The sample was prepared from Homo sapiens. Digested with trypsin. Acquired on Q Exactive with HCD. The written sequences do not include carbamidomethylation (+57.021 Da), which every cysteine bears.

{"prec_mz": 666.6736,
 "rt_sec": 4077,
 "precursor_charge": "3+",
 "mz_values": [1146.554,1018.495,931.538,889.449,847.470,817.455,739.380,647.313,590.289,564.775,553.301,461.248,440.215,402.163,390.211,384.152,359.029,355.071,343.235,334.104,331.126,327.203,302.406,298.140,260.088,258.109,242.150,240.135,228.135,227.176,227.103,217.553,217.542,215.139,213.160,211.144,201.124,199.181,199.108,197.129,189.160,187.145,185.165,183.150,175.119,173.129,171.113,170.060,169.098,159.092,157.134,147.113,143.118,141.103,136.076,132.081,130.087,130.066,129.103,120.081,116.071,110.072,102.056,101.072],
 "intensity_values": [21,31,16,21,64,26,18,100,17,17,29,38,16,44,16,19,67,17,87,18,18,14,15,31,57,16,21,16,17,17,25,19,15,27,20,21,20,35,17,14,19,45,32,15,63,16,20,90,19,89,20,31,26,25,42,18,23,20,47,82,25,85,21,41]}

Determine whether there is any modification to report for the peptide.
Yes, report a diglycine remnant of ubiquitin on K11.

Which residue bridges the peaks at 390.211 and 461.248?
The residue mass of alanine (A) is 71.037, which matches the gap of 71.037.

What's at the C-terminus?
R, arginine.

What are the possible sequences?
  WPEAAALIQEK(+114.04)GEASQR [near certain, 99%]

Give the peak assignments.
imm(Q) 101.072 | imm(E) 102.056 | imm(W) 159.092 | y1 175.119 | GEA internal 258.109 | PEA internal 298.140 | AAAL internal 327.203 | y3 390.211 | PEAAA internal 440.215 | y4 461.248 | PEAAAL internal 553.301 | y9-H2O++ 564.775 | y5 590.289 | y6 647.313 | b7 739.380 | y7 889.449 | y8 1018.495 | y9 1146.554